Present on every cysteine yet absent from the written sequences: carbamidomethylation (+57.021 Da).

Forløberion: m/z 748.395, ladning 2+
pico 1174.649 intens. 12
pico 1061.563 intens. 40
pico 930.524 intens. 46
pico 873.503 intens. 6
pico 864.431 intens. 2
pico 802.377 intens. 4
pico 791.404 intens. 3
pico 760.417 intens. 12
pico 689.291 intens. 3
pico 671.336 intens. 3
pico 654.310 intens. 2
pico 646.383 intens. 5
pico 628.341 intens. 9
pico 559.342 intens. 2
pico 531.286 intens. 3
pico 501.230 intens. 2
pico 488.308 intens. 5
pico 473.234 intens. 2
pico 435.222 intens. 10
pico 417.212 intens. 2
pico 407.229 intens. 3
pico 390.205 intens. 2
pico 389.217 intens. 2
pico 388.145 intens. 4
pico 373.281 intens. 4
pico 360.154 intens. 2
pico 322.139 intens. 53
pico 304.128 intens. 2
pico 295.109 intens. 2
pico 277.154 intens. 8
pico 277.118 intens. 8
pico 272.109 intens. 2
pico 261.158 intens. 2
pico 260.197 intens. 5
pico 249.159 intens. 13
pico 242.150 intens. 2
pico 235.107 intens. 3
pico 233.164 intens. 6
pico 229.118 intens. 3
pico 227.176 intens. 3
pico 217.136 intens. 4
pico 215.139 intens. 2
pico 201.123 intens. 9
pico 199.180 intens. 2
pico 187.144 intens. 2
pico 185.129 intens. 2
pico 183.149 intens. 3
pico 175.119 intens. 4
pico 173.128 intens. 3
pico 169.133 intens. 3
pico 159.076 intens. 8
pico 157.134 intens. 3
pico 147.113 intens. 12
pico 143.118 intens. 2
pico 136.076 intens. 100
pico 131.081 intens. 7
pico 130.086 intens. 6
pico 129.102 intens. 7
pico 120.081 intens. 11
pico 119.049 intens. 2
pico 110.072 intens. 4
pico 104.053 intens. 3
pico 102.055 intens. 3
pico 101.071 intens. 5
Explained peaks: {"147.113": "y1 +K", "260.197": "y2 +I", "373.281": "y3 +L", "488.308": "y4 +D", "559.342": "y5 +A", "760.417": "y7 +NS", "873.503": "y8 +L", "930.524": "y9 +G", "1061.563": "y10 +M", "531.286": "y10^2", "1174.649": "y11 +L", "159.076": "b2 +SA", "322.139": "b3 +Y", "435.222": "b4 +L", "129.102": "y1-H2O", "130.086": "y1-NH3", "304.128": "b3-H2O", "417.212": "b4-H2O", "131.081": "a2", "407.229": "a4", "199.180": "internal-LI-CO", "201.123": "internal-DL-CO", "227.176": "internal-LI", "229.118": "internal-DL", "235.107": "internal-AY", "249.159": "internal-YL-CO", "277.154": "internal-YL", "388.145": "internal-NSAD", "104.053": "imm. M", "136.076": "imm. Y"}
Putative peptide: SAYLMGLNSADLIK
Match probability: 50%
Other contenders: SAYLMGLNSADLLK, probability 50%
Observed mass: 1494.775 Da

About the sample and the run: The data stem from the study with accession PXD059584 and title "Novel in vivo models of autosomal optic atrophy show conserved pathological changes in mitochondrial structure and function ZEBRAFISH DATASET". The sample comes from Danio rerio. The digest was prepared with trypsin. Data were collected on Q Exactive. Peaks come from MaxQuant's processed lists, in which most multiply charged fragments are given as 1+.